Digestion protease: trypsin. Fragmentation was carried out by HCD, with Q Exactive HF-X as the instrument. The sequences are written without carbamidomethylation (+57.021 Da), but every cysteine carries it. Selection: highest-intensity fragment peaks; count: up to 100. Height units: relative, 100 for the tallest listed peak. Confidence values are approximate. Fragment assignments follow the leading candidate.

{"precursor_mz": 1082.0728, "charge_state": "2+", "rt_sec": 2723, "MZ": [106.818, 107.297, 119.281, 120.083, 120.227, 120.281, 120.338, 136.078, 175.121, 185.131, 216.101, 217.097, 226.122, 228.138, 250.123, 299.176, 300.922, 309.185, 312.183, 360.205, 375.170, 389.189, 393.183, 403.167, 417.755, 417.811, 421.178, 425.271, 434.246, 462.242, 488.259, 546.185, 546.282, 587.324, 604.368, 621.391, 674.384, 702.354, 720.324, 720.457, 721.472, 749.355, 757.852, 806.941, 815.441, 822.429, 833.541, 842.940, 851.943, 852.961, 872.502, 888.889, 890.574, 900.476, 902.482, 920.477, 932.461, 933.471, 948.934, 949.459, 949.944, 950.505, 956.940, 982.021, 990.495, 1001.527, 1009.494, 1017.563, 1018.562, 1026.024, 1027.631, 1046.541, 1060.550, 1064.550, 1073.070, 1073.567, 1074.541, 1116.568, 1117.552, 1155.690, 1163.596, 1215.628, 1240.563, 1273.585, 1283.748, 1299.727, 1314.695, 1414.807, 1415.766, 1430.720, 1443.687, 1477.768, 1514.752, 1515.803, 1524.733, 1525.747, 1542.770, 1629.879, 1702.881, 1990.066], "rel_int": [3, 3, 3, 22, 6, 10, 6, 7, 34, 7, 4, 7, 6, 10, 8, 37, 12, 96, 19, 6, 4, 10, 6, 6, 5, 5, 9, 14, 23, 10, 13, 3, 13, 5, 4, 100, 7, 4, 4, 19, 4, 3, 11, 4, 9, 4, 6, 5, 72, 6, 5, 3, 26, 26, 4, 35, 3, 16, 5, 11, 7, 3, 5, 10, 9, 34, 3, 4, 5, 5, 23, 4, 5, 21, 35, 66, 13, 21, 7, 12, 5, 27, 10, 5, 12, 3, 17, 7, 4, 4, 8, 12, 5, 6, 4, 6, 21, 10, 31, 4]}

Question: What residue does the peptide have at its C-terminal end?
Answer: That is arginine (R).

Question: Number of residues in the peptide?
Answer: Residue count: 19.

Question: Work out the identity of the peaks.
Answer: 175.121: y1; 312.183: y2; 425.271: y3; 621.391: y5; 720.457: y6; 833.541: y7; 890.574: y8; 1027.631: y9; 1155.690: y10; 1283.748: y11; 1414.807: y12; 1629.879: y14; 815.441: y14(2+); 982.021: y17(2+); 1017.563: y18(2+); 421.178: b4; 749.355: b7; 1273.585: b11; 1443.687: b13; 1542.770: b14; 604.368: y5-NH3; 806.941: y14-NH3(2+); 403.167: b4-H2O; 1524.733: b14-H2O; 1525.747: b14-NH3; 393.183: a4; 1514.752: a14; 1073.070: p-H2O(2+); 1073.567: p-NH3(2+); 136.078: imm(Y)

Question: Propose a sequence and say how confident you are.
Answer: EAGYINTMQQHGLVPVIHR
Estimated confidence: very strong, 99%
Other candidates: nothing close

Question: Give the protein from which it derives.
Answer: LacI family transcriptional regulator (CKN69_02035, A0A5F0N5K4, Carnobacterium divergens), residues 183 to 201 (other genes whose proteins hold it: 1).